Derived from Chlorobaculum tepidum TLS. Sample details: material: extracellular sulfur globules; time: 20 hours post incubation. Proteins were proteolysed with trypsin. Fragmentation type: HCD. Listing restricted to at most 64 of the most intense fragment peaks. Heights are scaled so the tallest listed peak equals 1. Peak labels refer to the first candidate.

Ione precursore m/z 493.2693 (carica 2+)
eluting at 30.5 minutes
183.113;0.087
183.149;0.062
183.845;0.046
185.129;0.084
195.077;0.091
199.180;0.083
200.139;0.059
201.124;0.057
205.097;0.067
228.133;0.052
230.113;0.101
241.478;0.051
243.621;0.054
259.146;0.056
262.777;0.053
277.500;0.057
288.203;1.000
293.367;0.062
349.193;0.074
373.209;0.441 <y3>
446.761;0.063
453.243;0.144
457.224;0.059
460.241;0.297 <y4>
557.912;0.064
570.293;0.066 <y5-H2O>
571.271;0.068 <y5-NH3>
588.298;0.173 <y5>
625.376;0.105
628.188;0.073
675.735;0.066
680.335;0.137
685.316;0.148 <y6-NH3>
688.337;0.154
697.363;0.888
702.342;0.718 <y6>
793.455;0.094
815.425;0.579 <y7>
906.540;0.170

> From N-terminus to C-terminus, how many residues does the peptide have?
9 residues in total.

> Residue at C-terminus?
Lysine (K)

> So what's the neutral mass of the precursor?
Take the m/z, subtract 1.00728, multiply what remains by 2, and you get 984.524 Da.

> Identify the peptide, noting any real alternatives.
GLLNQSPEK
ID confidence: 99%

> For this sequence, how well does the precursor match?
The error is 0.0 ppm, given a calculated m/z of 493.2693.

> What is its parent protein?
Glutamate racemase (murI, Q8KFN8), residues 230 to 238.

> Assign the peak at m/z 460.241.
For m/z 460.241, the assignment is y4: the last 4 residues (SPEK), charge 1+.